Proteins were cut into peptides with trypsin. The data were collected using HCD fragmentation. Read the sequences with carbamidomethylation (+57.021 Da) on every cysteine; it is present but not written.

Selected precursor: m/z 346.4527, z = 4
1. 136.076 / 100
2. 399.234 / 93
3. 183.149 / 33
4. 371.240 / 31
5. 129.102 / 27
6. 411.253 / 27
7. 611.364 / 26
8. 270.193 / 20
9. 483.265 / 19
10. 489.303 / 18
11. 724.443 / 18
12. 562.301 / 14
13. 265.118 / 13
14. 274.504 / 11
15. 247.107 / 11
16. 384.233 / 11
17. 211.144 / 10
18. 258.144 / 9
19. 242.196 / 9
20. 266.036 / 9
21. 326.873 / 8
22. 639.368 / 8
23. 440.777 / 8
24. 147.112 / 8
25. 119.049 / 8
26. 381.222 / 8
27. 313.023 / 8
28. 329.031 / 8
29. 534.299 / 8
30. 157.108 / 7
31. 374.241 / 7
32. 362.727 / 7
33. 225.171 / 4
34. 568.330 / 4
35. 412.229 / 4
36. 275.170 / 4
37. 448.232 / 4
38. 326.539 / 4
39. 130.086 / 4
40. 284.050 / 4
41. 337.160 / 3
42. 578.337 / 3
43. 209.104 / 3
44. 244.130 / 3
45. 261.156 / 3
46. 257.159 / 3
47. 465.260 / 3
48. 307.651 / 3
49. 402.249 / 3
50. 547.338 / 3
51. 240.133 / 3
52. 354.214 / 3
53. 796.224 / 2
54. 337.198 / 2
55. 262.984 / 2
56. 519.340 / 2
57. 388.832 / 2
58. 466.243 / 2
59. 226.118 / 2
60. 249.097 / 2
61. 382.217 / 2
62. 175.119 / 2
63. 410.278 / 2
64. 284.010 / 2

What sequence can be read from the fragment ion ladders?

The precursor sits at m/z 346.4527 with charge 4+, so the neutral mass is 1381.782 Da.

y-ion series, C-terminus onward, starting at 19.018 (water plus a proton):
y1 147.112: +128.094 = K
y2 275.170: +128.058 = Q
y3 412.229: +137.059 = H
y4 483.265: +71.036 = A
y5 611.364: +128.099 = K
y6 724.443: +113.079 = L/I
Spacing between the final y ion and MH+: 658.35 = unidentified residues

b series, N-terminal residue first, counted from a proton (1.007):
b2 270.193: +269.186 = tentatively L/I + R, order unknown
b3 399.234: +129.041 = E
b4 562.301: +163.067 = Y

Joining the ladders at b 562.301 and y 724.443: 97.05 = P

Putting the steps together: <gap 269.186>EYPLKAHQK. This is not a full sequence. Leu and Ile weigh the same, so both are written L.

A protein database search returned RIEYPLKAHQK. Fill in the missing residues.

RI accounts for the 269.186 gap (calc. 269.185).
The whole peptide comes to 1381.783 Da, against 1381.782 measured.

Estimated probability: 99%
Fragment matches: 136.08 is Y immonium, 399.23 is b3, 183.15 is internal-PL-CO, 371.24 is a3, 129.10 is y1-H2O, 411.25 is y7 2+, 611.36 is y5, 270.19 is b2, 483.27 is y4, 724.44 is y6, 562.30 is b4, 274.50 is y7 3+, 211.14 is internal-PL, 258.14 is y2-NH3, 242.20 is a2, 147.11 is y1, 381.22 is b3-H2O, 534.30 is a4, 362.73 is y6 2+, 412.23 is y3, 275.17 is y2, 130.09 is y1-NH3, 337.16 is internal-AHQ, 209.10 is internal-AH, 257.16 is y2-H2O, 547.34 is internal-PLKAH, 354.21 is y6-NH3 2+, 337.20 is internal-KAH, 466.24 is y4-NH3, 410.28 is internal-PLKA